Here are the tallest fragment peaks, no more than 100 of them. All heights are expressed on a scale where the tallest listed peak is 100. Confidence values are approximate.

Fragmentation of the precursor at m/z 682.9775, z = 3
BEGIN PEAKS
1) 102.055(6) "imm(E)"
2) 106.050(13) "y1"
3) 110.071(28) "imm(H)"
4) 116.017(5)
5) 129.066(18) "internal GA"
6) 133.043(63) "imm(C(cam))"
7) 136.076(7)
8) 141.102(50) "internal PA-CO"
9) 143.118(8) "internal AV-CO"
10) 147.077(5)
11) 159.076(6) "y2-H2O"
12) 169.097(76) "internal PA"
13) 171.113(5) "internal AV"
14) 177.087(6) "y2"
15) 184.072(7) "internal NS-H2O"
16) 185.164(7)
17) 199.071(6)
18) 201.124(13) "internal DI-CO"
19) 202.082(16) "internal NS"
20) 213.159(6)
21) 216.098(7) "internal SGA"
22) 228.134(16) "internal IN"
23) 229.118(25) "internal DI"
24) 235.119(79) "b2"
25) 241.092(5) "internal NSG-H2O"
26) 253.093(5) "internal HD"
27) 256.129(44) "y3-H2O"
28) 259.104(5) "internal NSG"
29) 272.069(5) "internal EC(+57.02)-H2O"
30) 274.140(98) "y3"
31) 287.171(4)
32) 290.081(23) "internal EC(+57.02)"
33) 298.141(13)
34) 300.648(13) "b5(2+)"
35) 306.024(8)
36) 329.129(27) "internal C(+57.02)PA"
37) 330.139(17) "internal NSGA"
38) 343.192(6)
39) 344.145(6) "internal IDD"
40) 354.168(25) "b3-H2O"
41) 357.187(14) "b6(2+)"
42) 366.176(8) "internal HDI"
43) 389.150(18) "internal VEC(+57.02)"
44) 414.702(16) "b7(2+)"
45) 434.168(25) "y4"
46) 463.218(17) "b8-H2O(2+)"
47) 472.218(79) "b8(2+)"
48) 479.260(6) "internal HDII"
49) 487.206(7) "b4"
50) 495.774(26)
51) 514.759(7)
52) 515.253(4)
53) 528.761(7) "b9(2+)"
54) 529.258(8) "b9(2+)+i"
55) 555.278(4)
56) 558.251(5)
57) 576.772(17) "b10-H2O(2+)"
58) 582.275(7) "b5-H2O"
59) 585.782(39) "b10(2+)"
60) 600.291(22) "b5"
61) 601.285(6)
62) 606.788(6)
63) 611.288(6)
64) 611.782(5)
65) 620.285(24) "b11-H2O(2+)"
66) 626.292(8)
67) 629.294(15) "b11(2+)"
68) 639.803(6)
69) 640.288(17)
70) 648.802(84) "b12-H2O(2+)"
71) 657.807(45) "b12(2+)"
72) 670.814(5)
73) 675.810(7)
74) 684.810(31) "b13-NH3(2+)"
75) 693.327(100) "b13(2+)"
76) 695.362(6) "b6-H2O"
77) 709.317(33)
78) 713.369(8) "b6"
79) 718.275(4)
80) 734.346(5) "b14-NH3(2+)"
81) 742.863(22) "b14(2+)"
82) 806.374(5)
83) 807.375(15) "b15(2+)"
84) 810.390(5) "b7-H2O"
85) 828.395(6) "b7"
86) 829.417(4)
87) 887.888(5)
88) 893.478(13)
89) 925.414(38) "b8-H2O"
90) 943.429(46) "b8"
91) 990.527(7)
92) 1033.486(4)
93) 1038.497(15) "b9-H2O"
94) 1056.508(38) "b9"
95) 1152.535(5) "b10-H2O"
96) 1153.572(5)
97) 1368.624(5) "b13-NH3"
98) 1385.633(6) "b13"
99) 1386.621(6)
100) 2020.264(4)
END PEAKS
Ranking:
1. HPHDIIDDINSGAVEC(+57.02)PAS 99%
Modified residues: carbamidomethylation on C16
Chemical formula: C85H131N25O32S
Theoretical neutral mass: 2045.9113 Da
Explained intensity: 85%
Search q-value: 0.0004

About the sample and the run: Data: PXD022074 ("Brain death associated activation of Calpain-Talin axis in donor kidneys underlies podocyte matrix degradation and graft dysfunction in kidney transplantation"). Species: Homo sapiens. The proteins were cleaved with trypsin. MS used: Q Exactive HF.